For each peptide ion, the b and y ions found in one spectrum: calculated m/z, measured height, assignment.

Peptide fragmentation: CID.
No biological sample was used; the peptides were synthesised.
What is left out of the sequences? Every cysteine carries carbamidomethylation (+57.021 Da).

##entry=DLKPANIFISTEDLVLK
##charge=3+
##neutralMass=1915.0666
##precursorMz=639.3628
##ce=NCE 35
|| peak || Ion m/z || norm. int. % || assignment ||
|| 1 || 227.64 || 2 || b4^2+ ||
|| 2 || 229.12 || 4 || b2 ||
|| 3 || 260.20 || 15 || y2 ||
|| 4 || 357.21 || 17 || b3 ||
|| 5 || 358.71 || 7 || y6^2+ ||
|| 6 || 359.27 || 15 || y3 ||
|| 7 || 376.72 || 13 || b7^2+ ||
|| 8 || 409.24 || 4 || y7^2+ ||
|| 9 || 450.25 || 54 || b8^2+ ||
|| 10 || 452.75 || 11 || y8^2+ ||
|| 11 || 454.27 || 4 || b4 ||
|| 12 || 472.35 || 9 || y4 ||
|| 13 || 506.79 || 50 || b9^2+ ||
|| 14 || 509.29 || 30 || y9^2+ ||
|| 15 || 525.30 || 9 || b5 ||
|| 16 || 550.31 || 30 || b10^2+ ||
|| 17 || 582.83 || 20 || y10^2+ ||
|| 18 || 587.38 || 24 || y5 ||
|| 19 || 600.83 || 9 || b11^2+ ||
|| 20 || 665.36 || 15 || b12^2+ ||
|| 21 || 716.42 || 43 || y6 ||
|| 22 || 722.87 || 15 || b13^2+ ||
|| 23 || 731.91 || 2 || y13^2+ ||
|| 24 || 752.43 || 48 || b7 ||
|| 25 || 779.41 || 20 || b14^2+ ||
|| 26 || 780.44 || 11 || y14^2+ ||
|| 27 || 817.47 || 37 || y7 ||
|| 28 || 828.95 || 30 || b15^2+ ||
|| 29 || 844.49 || 26 || y15^2+ ||
|| 30 || 885.49 || 41 || b16^2+ ||
|| 31 || 899.50 || 50 || b8 ||
|| 32 || 904.50 || 100 || y8 ||
|| 33 || 1012.58 || 11 || b9 ||
|| 34 || 1017.58 || 37 || y9 ||
|| 35 || 1164.65 || 4 || y10 ||
END

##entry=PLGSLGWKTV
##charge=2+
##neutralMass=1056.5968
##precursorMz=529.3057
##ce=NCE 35
|| peak || Ion m/z || norm. int. % || assignment ||
|| 1 || 211.14 || 27 || b2 ||
|| 2 || 219.13 || 30 || y2 ||
|| 3 || 268.17 || 14 || b3 ||
|| 4 || 295.67 || 1 || y5^2+ ||
|| 5 || 347.23 || 24 || y3 ||
|| 6 || 355.20 || 16 || b4 ||
|| 7 || 395.73 || 3 || y7^2+ ||
|| 8 || 420.24 || 5 || b8^2+ ||
|| 9 || 468.28 || 20 || b5 ||
|| 10 || 470.77 || 85 || b9^2+ ||
|| 11 || 480.78 || 52 || y9^2+ ||
|| 12 || 590.33 || 44 || y5 ||
|| 13 || 703.41 || 19 || y6 ||
|| 14 || 711.38 || 29 || b7 ||
|| 15 || 790.45 || 11 || y7 ||
|| 16 || 839.48 || 79 || b8 ||
|| 17 || 847.47 || 100 || y8 ||
|| 18 || 940.53 || 8 || b9 ||
|| 19 || 960.55 || 15 || y9 ||
END

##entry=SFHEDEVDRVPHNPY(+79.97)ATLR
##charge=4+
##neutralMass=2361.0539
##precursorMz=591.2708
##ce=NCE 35
|| peak || Ion m/z || norm. int. % || assignment ||
|| 1 || 175.12 || 2 || y1 ||
|| 2 || 235.11 || 4 || b2 ||
|| 3 || 288.20 || 3 || y2 ||
|| 4 || 372.17 || 7 || b3 ||
|| 5 || 373.14 || 3 || b6^2+ ||
|| 6 || 383.51 || 1 || y9^3+ ||
|| 7 || 389.25 || 4 || y3 ||
|| 8 || 400.69 || 94 || y6^2+ ||
|| 9 || 405.52 || 3 || b10^3+ ||
|| 10 || 457.71 || 26 || y7^2+ ||
|| 11 || 460.29 || 9 || y4 ||
|| 12 || 468.57 || 16 || y11^3+ ||
|| 13 || 480.19 || 3 || b8^2+ ||
|| 14 || 483.56 || 11 || b12^3+ ||
|| 15 || 501.21 || 4 || b4 ||
|| 16 || 506.91 || 1 || y12^3+ ||
|| 17 || 521.57 || 44 || b13^3+ ||
|| 18 || 526.24 || 4 || y8^2+ ||
|| 19 || 539.93 || 17 || y13^3+ ||
|| 20 || 558.24 || 9 || b9^2+ ||
|| 21 || 574.77 || 12 || y9^2+ ||
|| 22 || 582.95 || 39 || y14^3+ ||
|| 23 || 607.78 || 8 || b10^2+ ||
|| 24 || 616.24 || 11 || b5 ||
|| 25 || 621.29 || 12 || y15^3+ ||
|| 26 || 624.30 || 2 || y10^2+ ||
|| 27 || 634.93 || 4 || b15^3+ ||
|| 28 || 656.30 || 3 || b11^2+ ||
|| 29 || 658.61 || 25 || b16^3+ ||
|| 30 || 664.31 || 46 || y16^3+ ||
|| 31 || 692.29 || 3 || b17^3+ ||
|| 32 || 702.35 || 3 || y11^2+ ||
|| 33 || 703.32 || 9 || y5 ||
|| 34 || 709.99 || 100 || y17^3+ ||
|| 35 || 724.83 || 38 || b12^2+ ||
|| 36 || 745.28 || 6 || b6 ||
|| 37 || 759.86 || 5 || y12^2+ ||
|| 38 || 781.85 || 36 || b13^2+ ||
|| 39 || 800.37 || 34 || y6 ||
|| 40 || 809.40 || 2 || y13^2+ ||
|| 41 || 830.38 || 3 || b14^2+ ||
|| 42 || 844.35 || 1 || b7 ||
|| 43 || 914.41 || 2 || y7 ||
|| 44 || 931.43 || 4 || y15^2+ ||
|| 45 || 951.89 || 2 || b15^2+ ||
|| 46 || 959.37 || 3 || b8 ||
|| 47 || 1214.54 || 5 || b10 ||
END

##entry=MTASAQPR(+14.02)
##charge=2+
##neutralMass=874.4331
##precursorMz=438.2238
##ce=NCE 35
|| peak || Ion m/z || norm. int. % || assignment ||
|| 1 || 189.13 || 3 || y1 ||
|| 2 || 233.10 || 39 || b2 ||
|| 3 || 286.19 || 57 || y2 ||
|| 4 || 286.66 || 7 || y5^2+ ||
|| 5 || 304.13 || 9 || b3 ||
|| 6 || 322.18 || 12 || y6^2+ ||
|| 7 || 372.70 || 9 || y7^2+ ||
|| 8 || 391.16 || 13 || b4 ||
|| 9 || 414.25 || 37 || y3 ||
|| 10 || 462.20 || 10 || b5 ||
|| 11 || 485.28 || 26 || y4 ||
|| 12 || 572.32 || 46 || y5 ||
|| 13 || 590.26 || 15 || b6 ||
|| 14 || 643.35 || 100 || y6 ||
|| 15 || 687.31 || 1 || b7 ||
|| 16 || 744.40 || 15 || y7 ||
END

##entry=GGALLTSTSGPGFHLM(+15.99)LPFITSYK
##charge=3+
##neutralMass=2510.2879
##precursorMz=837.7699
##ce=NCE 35
|| peak || Ion m/z || norm. int. % || assignment ||
|| 1 || 299.17 || 5 || b4 ||
|| 2 || 412.26 || 11 || b5 ||
|| 3 || 498.26 || 2 || y4 ||
|| 4 || 513.30 || 7 || b6 ||
|| 5 || 600.34 || 5 || b7 ||
|| 6 || 683.37 || 12 || y11^2+ ||
|| 7 || 701.38 || 4 || b8 ||
|| 8 || 756.90 || 3 || y12^2+ ||
|| 9 || 758.41 || 1 || y6 ||
|| 10 || 772.38 || 2 || b16^2+ ||
|| 11 || 785.41 || 1 || y13^2+ ||
|| 12 || 788.41 || 12 || b9 ||
|| 13 || 828.92 || 1 || b17^2+ ||
|| 14 || 855.46 || 4 || y7 ||
|| 15 || 862.45 || 99 || y15^2+ ||
|| 16 || 905.96 || 63 || y16^2+ ||
|| 17 || 942.49 || 1 || b11 ||
|| 18 || 956.49 || 41 || y17^2+ ||
|| 19 || 968.55 || 4 || y8 ||
|| 20 || 1000.00 || 61 || y18^2+ ||
|| 21 || 1050.53 || 100 || y19^2+ ||
|| 22 || 1107.07 || 32 || y20^2+ ||
|| 23 || 1115.58 || 2 || y9 ||
|| 24 || 1163.61 || 1 || y21^2+ ||
|| 25 || 1228.66 || 2 || y10 ||
END

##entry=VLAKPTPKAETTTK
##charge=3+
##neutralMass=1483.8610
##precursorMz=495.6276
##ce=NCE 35
|| peak || Ion m/z || norm. int. % || assignment ||
|| 1 || 147.11 || 1 || y1 ||
|| 2 || 213.16 || 17 || b2 ||
|| 3 || 248.16 || 1 || y2 ||
|| 4 || 284.20 || 3 || b3 ||
|| 5 || 389.72 || 1 || y7^2+ ||
|| 6 || 412.29 || 1 || b4 ||
|| 7 || 418.27 || 3 || b8^2+ ||
|| 8 || 438.25 || 10 || y8^2+ ||
|| 9 || 450.26 || 7 || y4 ||
|| 10 || 453.79 || 4 || b9^2+ ||
|| 11 || 488.77 || 3 || y9^2+ ||
|| 12 || 509.34 || 1 || b5 ||
|| 13 || 518.31 || 3 || b10^2+ ||
|| 14 || 537.30 || 30 || y10^2+ ||
|| 15 || 568.84 || 2 || b11^2+ ||
|| 16 || 579.30 || 7 || y5 ||
|| 17 || 601.34 || 18 || y11^2+ ||
|| 18 || 610.39 || 8 || b6 ||
|| 19 || 619.36 || 3 || b12^2+ ||
|| 20 || 636.86 || 100 || y12^2+ ||
|| 21 || 650.34 || 24 || y6 ||
|| 22 || 669.89 || 4 || b13^2+ ||
|| 23 || 693.40 || 17 || y13^2+ ||
|| 24 || 778.43 || 2 || y7 ||
|| 25 || 835.54 || 1 || b8 ||
|| 26 || 875.48 || 3 || y8 ||
|| 27 || 1073.58 || 8 || y10 ||
END

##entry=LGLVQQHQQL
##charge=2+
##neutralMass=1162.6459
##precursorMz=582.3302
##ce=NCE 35
|| peak || Ion m/z || norm. int. % || assignment ||
|| 1 || 171.11 || 2 || b2 ||
|| 2 || 260.16 || 5 || y2 ||
|| 3 || 284.20 || 27 || b3 ||
|| 4 || 383.27 || 20 || b4 ||
|| 5 || 388.22 || 5 || y3 ||
|| 6 || 391.20 || 3 || y6^2+ ||
|| 7 || 440.74 || 7 || y7^2+ ||
|| 8 || 452.75 || 13 || b8^2+ ||
|| 9 || 497.28 || 24 || y8^2+ ||
|| 10 || 511.32 || 15 || b5 ||
|| 11 || 516.78 || 100 || b9^2+ ||
|| 12 || 525.28 || 46 || y4 ||
|| 13 || 639.38 || 9 || b6 ||
|| 14 || 653.34 || 27 || y5 ||
|| 15 || 776.44 || 15 || b7 ||
|| 16 || 781.40 || 63 || y6 ||
|| 17 || 880.46 || 31 || y7 ||
|| 18 || 904.50 || 21 || b8 ||
|| 19 || 993.55 || 4 || y8 ||
|| 20 || 1032.56 || 3 || b9 ||
|| 21 || 1050.57 || 4 || y9 ||
END

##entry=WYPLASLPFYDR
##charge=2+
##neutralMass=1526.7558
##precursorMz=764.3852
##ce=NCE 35
|| peak || Ion m/z || norm. int. % || assignment ||
|| 1 || 350.15 || 8 || b2 ||
|| 2 || 560.29 || 2 || b4 ||
|| 3 || 589.81 || 100 || y10^2+ ||
|| 4 || 631.32 || 10 || b5 ||
|| 5 || 671.35 || 3 || y11^2+ ||
|| 6 || 697.33 || 30 || y5 ||
|| 7 || 718.36 || 4 || b6 ||
|| 8 || 810.41 || 7 || y6 ||
|| 9 || 831.44 || 10 || b7 ||
|| 10 || 897.45 || 18 || y7 ||
|| 11 || 968.48 || 11 || y8 ||
|| 12 || 1081.57 || 3 || y9 ||
|| 13 || 1178.62 || 50 || y10 ||
END

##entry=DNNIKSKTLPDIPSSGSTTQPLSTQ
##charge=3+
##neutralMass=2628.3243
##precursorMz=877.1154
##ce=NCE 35
|| peak || Ion m/z || norm. int. % || assignment ||
|| 1 || 335.16 || 3 || y3 ||
|| 2 || 344.12 || 1 || b3 ||
|| 3 || 457.20 || 5 || b4 ||
|| 4 || 507.78 || 10 || b9^2+ ||
|| 5 || 545.29 || 36 || y5 ||
|| 6 || 556.31 || 2 || b10^2+ ||
|| 7 || 613.82 || 4 || b11^2+ ||
|| 8 || 670.36 || 47 || b12^2+ ||
|| 9 || 672.33 || 2 || b6 ||
|| 10 || 673.35 || 4 || y6 ||
|| 11 || 718.89 || 1 || b13^2+ ||
|| 12 || 762.41 || 4 || b14^2+ ||
|| 13 || 774.40 || 2 || y7 ||
|| 14 || 800.43 || 1 || b7 ||
|| 15 || 805.92 || 5 || b15^2+ ||
|| 16 || 834.43 || 2 || b16^2+ ||
|| 17 || 928.47 || 4 || b18^2+ ||
|| 18 || 979.51 || 10 || y19^2+ ||
|| 19 || 1014.56 || 4 || b9 ||
|| 20 || 1019.50 || 2 || y10 ||
|| 21 || 1023.02 || 1 || y20^2+ ||
|| 22 || 1043.03 || 100 || b20^2+ ||
|| 23 || 1087.07 || 3 || y21^2+ ||
|| 24 || 1106.53 || 2 || y11 ||
|| 25 || 1148.09 || 47 || b22^2+ ||
|| 26 || 1191.61 || 23 || b23^2+ ||
|| 27 || 1193.56 || 2 || y12 ||
|| 28 || 1242.13 || 19 || b24^2+ ||
|| 29 || 1290.62 || 28 || y13 ||
|| 30 || 1615.78 || 5 || y16 ||
END